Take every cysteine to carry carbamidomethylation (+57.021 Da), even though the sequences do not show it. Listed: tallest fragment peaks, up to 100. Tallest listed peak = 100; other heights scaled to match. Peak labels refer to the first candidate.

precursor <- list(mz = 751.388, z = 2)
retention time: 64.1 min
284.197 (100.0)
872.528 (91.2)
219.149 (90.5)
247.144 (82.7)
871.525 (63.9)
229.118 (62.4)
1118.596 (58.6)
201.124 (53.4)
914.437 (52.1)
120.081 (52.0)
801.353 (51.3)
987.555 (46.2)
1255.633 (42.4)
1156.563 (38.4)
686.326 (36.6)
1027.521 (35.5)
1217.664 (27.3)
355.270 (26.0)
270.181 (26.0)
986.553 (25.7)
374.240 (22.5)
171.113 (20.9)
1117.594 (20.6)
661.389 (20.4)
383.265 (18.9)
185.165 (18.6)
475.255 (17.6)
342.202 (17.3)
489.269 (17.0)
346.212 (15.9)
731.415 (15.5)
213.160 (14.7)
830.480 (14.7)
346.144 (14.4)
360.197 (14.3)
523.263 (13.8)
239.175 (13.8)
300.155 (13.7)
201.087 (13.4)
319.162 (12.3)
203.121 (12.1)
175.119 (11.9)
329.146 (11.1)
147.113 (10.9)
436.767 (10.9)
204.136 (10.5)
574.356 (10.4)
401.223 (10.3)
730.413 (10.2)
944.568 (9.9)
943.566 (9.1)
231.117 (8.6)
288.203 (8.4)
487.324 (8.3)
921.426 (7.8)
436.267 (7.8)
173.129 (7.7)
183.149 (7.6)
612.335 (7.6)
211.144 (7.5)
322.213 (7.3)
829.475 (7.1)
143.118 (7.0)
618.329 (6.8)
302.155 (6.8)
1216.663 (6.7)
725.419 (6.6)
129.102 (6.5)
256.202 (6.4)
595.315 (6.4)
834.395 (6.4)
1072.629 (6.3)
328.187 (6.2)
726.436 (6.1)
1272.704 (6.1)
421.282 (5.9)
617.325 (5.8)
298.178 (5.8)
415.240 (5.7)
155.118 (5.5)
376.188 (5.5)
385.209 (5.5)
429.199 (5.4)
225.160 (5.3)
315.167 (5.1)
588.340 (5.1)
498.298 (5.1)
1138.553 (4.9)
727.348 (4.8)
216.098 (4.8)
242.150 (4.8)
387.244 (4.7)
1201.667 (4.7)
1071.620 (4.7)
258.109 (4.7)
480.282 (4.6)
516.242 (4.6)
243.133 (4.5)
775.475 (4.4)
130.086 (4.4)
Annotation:
175.12: y1+ +R
360.20: y3+ +GQ
523.26: y4+ +Y
686.33: y5+ +Y
801.35: y6+ +D
914.44: y7+ +L
1027.52: y8+ +L
1156.56: y9+ +E
1255.63: y10+ +V
247.14: b2+ +FV
346.21: b3+ +V
475.26: b4+ +E
588.34: b5+ +L
1138.55: y9-H2O+
219.15: a2+
328.19: VVE internal
342.20: VEL internal
120.08: immonium F
Candidate: FVVELLDYYGQR
ID confidence: 99%
Molecular formula: C71H104N16O20; Matched intensity: 33%; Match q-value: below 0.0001; Observed mass: 1500.761 Da; Order taken from the database: F1-V2, G10-Q11
Likely also present: LGIVMDPISSINIK/2 at m/z 750.43, with y1+ 147.11, b2+ 171.11, b3+ 284.20, y3+ 374.24, b4+ 383.27, y4+ 487.32, y5+ 574.36, y6+ 661.39, y8+ 871.53, y9+ 986.55, y10+ 1117.59, y11+ 1216.66

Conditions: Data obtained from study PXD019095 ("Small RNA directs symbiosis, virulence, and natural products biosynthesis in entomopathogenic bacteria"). The sample was prepared from Photorhabdus laumondii. The proteins were cleaved with trypsin. Instrument used: Q Exactive.